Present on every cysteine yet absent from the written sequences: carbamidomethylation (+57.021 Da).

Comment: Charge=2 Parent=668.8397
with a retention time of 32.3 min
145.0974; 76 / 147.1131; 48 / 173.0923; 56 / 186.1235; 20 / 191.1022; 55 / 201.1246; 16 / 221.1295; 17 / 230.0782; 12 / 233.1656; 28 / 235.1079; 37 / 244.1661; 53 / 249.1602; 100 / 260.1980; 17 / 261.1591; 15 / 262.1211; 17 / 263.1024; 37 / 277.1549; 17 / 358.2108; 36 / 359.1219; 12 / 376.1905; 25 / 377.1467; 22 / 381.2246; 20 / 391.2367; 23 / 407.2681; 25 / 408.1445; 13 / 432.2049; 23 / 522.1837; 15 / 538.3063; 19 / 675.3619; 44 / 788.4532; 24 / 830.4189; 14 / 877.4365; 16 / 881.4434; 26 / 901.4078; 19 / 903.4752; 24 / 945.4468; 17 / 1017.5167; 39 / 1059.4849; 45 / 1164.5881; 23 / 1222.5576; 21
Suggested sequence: TAFNDIFFHPK
Chance of being right: 0.99
Other candidates: nothing close
PTMs: none; Monoisotopic mass: 1335.6612 Da; Intensity explained: 41%; Observed mass: 1335.665 Da; Residues the ladder does not order: T1-A2
Ions assigned: a(2) at 145.0974 | b(2) at 173.0923 | y(2) at 244.1661 | y(1) at 147.1131 | y(5) at 675.3619 | y(8) at 1017.5167 | int. DIF at 376.1905 | y(7) at 903.4752 | y(6) at 788.4532 | y(9) at 1164.5881 | int. FFH at 432.2049 | int. FND at 377.1467 | y(3) at 381.2246
Probably mixed in: LYNDEYMFLK, 2+, precursor 668.32. Ions: y(2) at 260.1980 | b(2) at 277.1549 | y(3) at 407.2681 | y(4) at 538.3063 | y(6) at 830.4189 | y(7) at 945.4468 | y(8) at 1059.4849

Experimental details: The protease here was trypsin. The experiment used HCD for fragmentation.